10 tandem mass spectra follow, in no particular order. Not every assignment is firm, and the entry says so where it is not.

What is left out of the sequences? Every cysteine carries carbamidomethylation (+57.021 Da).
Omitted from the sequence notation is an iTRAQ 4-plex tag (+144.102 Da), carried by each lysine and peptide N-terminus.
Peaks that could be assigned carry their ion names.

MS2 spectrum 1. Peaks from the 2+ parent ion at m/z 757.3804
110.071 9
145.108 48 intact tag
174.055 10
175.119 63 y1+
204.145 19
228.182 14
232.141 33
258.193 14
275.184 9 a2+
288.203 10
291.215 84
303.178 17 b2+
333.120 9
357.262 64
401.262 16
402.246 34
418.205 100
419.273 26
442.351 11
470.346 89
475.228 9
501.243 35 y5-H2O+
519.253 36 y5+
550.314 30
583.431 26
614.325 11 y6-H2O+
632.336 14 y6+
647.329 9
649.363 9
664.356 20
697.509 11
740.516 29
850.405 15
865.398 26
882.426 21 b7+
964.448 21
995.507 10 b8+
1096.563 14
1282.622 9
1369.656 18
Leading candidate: TGM(ox)VDFALESGAR, 25%

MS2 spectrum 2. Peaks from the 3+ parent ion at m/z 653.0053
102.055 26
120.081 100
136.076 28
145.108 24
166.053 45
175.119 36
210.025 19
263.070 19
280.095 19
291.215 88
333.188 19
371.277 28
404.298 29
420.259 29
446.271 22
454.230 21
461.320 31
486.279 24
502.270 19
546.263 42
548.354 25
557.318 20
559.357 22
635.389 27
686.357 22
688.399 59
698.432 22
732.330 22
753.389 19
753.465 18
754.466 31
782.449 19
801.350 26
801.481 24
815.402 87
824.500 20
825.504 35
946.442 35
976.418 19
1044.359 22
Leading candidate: none found

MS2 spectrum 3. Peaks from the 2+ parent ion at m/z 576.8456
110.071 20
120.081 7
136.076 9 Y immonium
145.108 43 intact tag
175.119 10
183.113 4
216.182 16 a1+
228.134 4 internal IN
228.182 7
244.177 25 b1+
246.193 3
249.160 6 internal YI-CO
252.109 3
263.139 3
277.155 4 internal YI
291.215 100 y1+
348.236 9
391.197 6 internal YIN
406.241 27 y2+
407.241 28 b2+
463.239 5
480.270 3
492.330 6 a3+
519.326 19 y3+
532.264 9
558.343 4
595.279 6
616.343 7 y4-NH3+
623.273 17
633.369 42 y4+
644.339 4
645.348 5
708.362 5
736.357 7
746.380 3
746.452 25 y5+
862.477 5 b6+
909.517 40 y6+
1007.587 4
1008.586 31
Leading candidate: VYINLDK, 95%
Mods: only the fixed ones | Theoretical neutral mass: 1151.6794 Da | Error: -2.4 ppm | Residues whose order the peaks leave open: none

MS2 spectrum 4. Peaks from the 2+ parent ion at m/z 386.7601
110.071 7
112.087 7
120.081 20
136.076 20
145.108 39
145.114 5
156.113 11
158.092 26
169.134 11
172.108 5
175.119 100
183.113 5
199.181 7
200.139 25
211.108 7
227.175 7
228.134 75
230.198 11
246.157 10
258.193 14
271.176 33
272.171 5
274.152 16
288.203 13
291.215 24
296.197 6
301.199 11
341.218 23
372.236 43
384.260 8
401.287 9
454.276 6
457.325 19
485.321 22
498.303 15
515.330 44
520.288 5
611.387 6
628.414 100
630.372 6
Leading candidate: no confident match

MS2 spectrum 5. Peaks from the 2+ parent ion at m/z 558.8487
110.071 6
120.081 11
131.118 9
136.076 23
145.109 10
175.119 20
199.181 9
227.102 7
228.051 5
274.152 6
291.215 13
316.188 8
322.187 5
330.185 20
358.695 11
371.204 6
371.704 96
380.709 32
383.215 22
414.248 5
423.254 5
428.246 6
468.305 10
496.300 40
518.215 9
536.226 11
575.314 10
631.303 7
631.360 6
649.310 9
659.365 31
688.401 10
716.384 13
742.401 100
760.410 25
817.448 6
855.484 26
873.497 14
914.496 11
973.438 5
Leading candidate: unidentified

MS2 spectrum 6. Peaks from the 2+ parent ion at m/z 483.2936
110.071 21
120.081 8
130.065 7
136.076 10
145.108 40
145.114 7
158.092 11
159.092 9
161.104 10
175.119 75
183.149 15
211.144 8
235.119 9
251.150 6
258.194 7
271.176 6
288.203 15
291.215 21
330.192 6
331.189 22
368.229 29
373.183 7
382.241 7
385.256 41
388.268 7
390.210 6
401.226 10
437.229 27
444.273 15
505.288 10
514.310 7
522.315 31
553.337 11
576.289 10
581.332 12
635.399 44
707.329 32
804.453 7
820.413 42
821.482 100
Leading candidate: none found

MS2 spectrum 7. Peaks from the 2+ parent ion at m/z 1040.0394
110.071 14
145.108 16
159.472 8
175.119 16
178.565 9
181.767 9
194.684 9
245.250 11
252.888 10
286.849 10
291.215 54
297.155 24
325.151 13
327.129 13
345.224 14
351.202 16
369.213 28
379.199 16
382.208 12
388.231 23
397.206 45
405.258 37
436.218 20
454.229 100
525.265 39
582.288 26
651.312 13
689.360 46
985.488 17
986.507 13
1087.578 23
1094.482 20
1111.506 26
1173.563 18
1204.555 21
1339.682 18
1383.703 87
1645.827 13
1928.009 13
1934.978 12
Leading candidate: no reliable match

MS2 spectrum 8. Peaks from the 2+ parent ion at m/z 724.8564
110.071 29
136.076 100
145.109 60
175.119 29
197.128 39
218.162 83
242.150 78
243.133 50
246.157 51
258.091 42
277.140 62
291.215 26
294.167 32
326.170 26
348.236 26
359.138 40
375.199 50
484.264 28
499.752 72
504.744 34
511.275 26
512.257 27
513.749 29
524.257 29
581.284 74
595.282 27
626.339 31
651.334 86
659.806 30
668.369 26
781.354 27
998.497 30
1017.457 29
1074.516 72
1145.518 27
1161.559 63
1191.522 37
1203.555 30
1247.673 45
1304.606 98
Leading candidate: none found

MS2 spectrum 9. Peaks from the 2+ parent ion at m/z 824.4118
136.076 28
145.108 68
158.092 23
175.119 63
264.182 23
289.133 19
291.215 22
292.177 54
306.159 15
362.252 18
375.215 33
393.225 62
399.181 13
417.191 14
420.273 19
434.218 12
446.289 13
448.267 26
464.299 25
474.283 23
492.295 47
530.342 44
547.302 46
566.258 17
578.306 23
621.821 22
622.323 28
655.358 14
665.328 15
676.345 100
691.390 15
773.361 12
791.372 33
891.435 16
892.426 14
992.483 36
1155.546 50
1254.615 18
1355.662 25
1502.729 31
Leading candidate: not identified

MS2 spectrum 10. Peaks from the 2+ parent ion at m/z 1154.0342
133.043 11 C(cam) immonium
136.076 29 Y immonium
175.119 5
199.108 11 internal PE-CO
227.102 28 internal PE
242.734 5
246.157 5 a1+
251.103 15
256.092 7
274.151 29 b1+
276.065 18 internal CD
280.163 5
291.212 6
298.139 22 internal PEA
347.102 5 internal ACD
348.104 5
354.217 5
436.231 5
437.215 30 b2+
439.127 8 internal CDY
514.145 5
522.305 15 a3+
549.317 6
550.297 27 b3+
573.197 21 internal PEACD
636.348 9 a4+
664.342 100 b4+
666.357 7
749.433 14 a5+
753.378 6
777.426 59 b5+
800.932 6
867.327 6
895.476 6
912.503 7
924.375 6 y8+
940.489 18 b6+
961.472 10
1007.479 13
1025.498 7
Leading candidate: EYLNLYLQDSPEACDYGL, 90%
Mods: only the fixed ones | Theoretical neutral mass: 2306.0535 Da | Error: +0.2 ppm | Residues whose order the peaks leave open: L7-S10, P11-L18

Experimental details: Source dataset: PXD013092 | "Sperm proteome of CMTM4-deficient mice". The material is from Mus musculus. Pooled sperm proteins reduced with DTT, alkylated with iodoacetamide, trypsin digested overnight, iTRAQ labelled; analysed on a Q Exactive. Recorded for this sample: material: sperm; itraq mix: Cmtm4 knockout and wild type. The digest was prepared with trypsin. Acquired on Q Exactive.